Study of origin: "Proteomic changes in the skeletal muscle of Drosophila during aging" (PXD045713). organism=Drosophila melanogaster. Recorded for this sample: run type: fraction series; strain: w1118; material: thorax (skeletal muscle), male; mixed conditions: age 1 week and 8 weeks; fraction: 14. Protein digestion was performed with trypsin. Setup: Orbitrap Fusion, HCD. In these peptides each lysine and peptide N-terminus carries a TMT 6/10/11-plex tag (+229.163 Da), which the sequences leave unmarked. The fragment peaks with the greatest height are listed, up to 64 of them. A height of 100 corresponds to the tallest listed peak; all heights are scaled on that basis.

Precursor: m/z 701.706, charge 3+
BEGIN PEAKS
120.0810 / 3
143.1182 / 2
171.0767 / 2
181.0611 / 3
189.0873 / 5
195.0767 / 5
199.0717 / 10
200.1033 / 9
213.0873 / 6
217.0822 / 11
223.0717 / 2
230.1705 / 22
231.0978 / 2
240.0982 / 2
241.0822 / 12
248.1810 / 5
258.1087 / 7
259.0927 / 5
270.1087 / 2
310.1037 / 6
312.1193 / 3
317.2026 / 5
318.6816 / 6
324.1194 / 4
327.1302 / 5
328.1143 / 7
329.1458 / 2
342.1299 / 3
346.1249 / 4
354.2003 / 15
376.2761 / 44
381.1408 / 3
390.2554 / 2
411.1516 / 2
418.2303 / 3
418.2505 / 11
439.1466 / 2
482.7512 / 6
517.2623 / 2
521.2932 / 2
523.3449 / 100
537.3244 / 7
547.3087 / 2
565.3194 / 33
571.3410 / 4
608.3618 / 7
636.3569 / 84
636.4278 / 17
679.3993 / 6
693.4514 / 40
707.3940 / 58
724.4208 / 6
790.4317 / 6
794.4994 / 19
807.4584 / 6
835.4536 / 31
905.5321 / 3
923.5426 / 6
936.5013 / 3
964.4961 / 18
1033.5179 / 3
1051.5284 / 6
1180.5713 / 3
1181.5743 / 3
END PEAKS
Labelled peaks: 376.2761 [y1], 523.3449 [y2], 636.4278 [y3], 693.4514 [y4], 794.4994 [y5], 923.5426 [y6], 317.2026 [b1], 418.2505 [b2], 565.3194 [b3], 636.3569 [b4], 707.3940 [b5], 835.4536 [b6], 964.4961 [b7], 1051.5284 [b8], 1180.5713 [b9], 905.5321 [y6-H2O], 547.3087 [b3-H2O], 1033.5179 [b8-H2O], 390.2554 [a2], 537.3244 [a3], 608.3618 [a4], 679.3993 [a5], 807.4584 [a6], 936.5013 [a7], 189.0873 [internal-ES-CO], 199.0717 [internal-ES-H2O], 200.1033 [internal-AQ], 213.0873 [internal-ET-H2O], 217.0822 [internal-ES], 231.0978 [internal-ET], 240.0982 [internal-QE-H2O], 241.0822 [internal-EE-H2O], 258.1087 [internal-QE], 259.0927 [internal-EE], 328.1143 [internal-ESE-H2O], 329.1458 [internal-AQE], 346.1249 [internal-ESE], 120.0810 [imm. F], 230.1705 [tag ion], 1181.5743 [b9 13C]
What it could be:
1. STFAAQESEETGIFK (0.99)
PTMs: only the fixed ones; Molecular formula: C88[13C]8H149N19[15N]2O31; Theoretical neutral mass: 2102.0937 Da; Matched intensity: 86%; Backbone bonds with an ion: 14 of 14; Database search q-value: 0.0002; Observed mass: 2102.096 Da